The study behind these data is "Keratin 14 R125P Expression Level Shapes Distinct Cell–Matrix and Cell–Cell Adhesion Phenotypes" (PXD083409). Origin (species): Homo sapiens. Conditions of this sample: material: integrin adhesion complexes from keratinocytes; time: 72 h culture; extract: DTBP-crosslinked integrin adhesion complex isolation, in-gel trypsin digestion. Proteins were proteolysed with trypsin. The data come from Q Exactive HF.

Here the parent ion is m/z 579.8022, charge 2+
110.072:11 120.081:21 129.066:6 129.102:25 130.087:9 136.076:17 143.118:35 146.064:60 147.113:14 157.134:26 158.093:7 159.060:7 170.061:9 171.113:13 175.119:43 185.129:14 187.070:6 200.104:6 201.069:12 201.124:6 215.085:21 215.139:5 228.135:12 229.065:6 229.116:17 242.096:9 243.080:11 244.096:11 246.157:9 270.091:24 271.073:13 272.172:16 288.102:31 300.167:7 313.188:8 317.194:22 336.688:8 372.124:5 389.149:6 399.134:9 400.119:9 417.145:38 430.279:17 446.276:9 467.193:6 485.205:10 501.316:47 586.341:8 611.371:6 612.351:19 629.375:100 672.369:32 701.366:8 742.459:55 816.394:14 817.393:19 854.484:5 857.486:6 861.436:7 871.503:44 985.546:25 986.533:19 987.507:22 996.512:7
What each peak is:
146.064,a1
157.134,internal-AI-28
158.093,y1-17
175.119,y1
185.129,internal-AI
200.104,internal-QA
244.096,internal-NE
246.157,y2
270.091,b2-18
271.073,b2-17
288.102,b2
300.167,y3-17
313.188,internal-IQA
317.194,y3
389.149,a3
399.134,b3-18
400.119,b3-17
417.145,b3
430.279,y4
501.316,y5
612.351,y6-17
629.375,y6
742.459,y7
854.484,y8-17
871.503,y8
985.546,y9
ID: [Delta:H(2)C(2)]-M[Oxidation]NEIQAIAAR
Certainty: high
Mods: an acetaldehyde adduct on the N-terminus and oxidation on M1
Calculated mass: 1157.5863 Da
Protein: Laminin subunit beta-3 (LAMB3, Q13751)
Taxon: Homo sapiens
Order not shown by the fragments: none